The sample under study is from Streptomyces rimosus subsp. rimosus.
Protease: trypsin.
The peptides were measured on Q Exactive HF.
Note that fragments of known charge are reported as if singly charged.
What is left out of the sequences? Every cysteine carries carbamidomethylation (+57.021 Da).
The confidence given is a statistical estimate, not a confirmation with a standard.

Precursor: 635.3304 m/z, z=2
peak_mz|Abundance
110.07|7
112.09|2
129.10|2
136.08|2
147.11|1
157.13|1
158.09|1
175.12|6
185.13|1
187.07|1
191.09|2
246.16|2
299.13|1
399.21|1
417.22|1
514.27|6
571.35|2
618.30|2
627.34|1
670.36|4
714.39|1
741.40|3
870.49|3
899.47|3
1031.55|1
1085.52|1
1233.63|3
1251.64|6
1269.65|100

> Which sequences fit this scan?
LAGEGTAGVPGAGGR
ID confidence: 99%
Other candidates: none close

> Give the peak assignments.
{"y1": 175.12, "y5": 417.22, "y6": 514.27, "y8": 670.36, "y9": 741.40, "y11": 899.47, "y13": 1085.52, "b2": 185.13, "y1-NH3": 158.09, "a2": 157.13, "precursor": 1269.65, "R-NH3 immonium": 112.09}

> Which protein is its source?
Malto-oligosyltrehalose trehalohydrolase (treZ, A0ABY3YVX9), residues 581 to 595.